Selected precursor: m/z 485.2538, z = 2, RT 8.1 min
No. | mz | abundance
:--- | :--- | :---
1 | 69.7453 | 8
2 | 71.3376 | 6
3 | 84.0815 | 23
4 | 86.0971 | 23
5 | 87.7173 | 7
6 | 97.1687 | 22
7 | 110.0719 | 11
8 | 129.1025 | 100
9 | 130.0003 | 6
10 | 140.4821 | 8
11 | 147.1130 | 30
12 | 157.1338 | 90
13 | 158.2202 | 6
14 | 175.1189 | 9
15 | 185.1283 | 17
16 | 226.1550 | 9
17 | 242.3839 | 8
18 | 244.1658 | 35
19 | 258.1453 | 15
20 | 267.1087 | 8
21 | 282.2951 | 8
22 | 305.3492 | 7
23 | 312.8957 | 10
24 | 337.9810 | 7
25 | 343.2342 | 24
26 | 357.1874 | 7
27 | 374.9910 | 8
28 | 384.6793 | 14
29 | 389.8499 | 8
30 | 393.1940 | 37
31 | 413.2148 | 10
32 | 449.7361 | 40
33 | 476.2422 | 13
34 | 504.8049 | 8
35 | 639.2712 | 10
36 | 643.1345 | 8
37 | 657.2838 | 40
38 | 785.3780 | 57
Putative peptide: ALKDEHEK 98%
Modifications: none
Calculated monoisotopic mass: 968.4927 Da
Intensity explained: 69%
Backbone bonds with an ion: 5 of 7
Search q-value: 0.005
Protein: Nucleoprotein TPR (Mgtor, A1Z8P9)
Location: 1516-1523
Organism: Drosophila melanogaster
Peaks accounted for:
84.0815 K-NH3 immonium
86.0971 L/I immonium
110.0719 H immonium
129.1025 y1-H2O
147.1130 y1
157.1338 a2
185.1283 b2
258.1453 y2-H2O
267.1087 EH internal
384.6793 y6-NH3^2
393.1940 y6^2
413.2148 y3
449.7361 y7^2
639.2712 y5-H2O
657.2838 y5
785.3780 y6

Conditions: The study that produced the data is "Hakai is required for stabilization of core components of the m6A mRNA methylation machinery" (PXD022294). The origin of the sample is Drosophila melanogaster. Sample details: strain: S2R+; material: cells; genotype: control knockdown (lacZ dsRNA). Proteolytic enzyme: trypsin. Precursors were fragmented using HCD; instrument: Q Exactive Plus.